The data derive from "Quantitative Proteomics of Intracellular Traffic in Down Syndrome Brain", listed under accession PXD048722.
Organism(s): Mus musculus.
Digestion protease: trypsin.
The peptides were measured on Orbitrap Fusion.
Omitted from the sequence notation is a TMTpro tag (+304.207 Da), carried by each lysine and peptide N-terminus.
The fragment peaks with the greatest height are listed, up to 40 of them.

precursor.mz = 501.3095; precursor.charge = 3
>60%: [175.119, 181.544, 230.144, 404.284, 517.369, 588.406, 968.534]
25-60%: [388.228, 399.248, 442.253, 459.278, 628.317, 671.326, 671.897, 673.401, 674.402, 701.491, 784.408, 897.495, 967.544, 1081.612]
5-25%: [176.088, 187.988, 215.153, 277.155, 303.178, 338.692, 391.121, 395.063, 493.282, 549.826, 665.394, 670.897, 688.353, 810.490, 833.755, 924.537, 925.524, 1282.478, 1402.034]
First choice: VIALINDQRR
Assignment confidence: secure
Modifications: only the fixed ones
Molecular formula: C59[13C]7H117N19[15N]2O18
Monoisotopic mass: 1500.9061 Da
Backbone bonds with an ion: 7 of 9
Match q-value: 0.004
Species: Mus musculus
Order not shown by the fragments: N6-D7, Q8-R9
Assignments:
175.119: y1
230.144: y3^2
404.284: b1
442.253: y3-NH3
459.278: y3
493.282: y8^2
517.369: b2
549.826: y9^2
588.406: b3
671.326: y5-NH3
688.353: y5
701.491: b4
784.408: y6-NH3
897.495: y7-NH3
967.544: y8-H2O
968.534: y8-NH3
1081.612: y9-NH3